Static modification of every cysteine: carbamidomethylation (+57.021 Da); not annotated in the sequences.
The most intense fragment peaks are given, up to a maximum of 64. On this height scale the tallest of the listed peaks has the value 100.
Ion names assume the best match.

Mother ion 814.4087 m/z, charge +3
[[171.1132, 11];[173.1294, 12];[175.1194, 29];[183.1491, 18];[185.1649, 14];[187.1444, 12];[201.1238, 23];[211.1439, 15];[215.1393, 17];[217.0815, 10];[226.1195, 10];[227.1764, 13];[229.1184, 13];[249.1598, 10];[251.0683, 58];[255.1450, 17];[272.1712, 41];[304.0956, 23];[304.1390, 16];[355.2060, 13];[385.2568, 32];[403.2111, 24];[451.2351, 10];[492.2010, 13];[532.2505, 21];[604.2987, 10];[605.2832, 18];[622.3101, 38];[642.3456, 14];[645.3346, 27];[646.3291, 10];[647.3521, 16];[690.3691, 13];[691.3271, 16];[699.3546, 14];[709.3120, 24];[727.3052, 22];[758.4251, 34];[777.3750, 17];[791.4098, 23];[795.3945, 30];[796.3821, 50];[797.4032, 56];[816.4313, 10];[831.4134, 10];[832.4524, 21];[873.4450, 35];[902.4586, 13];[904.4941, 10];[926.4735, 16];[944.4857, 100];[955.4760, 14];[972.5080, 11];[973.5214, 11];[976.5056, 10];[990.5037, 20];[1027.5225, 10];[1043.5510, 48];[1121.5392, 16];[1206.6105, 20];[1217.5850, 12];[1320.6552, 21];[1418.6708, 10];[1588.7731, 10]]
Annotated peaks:
944.4857,y8
796.3821,y14-H2O(2+)
1043.5510,y9
272.1712,y2
622.3101,b5
873.4450,y7
758.4251,y6
175.1194,y1
645.3346,y5
403.2111,y3
201.1238,internal IS
532.2505,y4
1320.6552,y11
832.4524,b7
1206.6105,y10
990.5037,b9
605.2832,b5-NH3
183.1491,internal LP-CO
255.1450,y2-NH3
926.4735,y8-H2O
691.3271,b12-NH3(2+)
1121.5392,b10
211.1439,internal LP
955.4760,b17(2+)
227.1764,internal LL
229.1184,internal DL
492.2010,b4-NH3
902.4586,b8-NH3
1217.5850,b11-H2O
173.1294,internal IS-CO
171.1132,internal VA
972.5080,b9-H2O
604.2987,b5-H2O
451.2351,b8-H2O(2+)
Putative peptide: QHGWLPISAMNYVADLLEMPR
Confidence: almost certain
PTMs: none
Precursor mass error: +0.5 ppm
Backbone bonds with an ion: 14 of 20
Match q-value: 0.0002
Measured neutral mass: 2440.204 Da
Order not shown by the fragments: Q1-L5, P6-I7, S8-A9

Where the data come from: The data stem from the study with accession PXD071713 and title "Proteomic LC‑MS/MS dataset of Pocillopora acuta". Material from Pocillopora acuta was analysed. Conditions of this sample: material: whole larvae (pool of 10); time: planula larva. Digestion protease: trypsin. Fragment spectra were generated by HCD and measured on Q Exactive HF.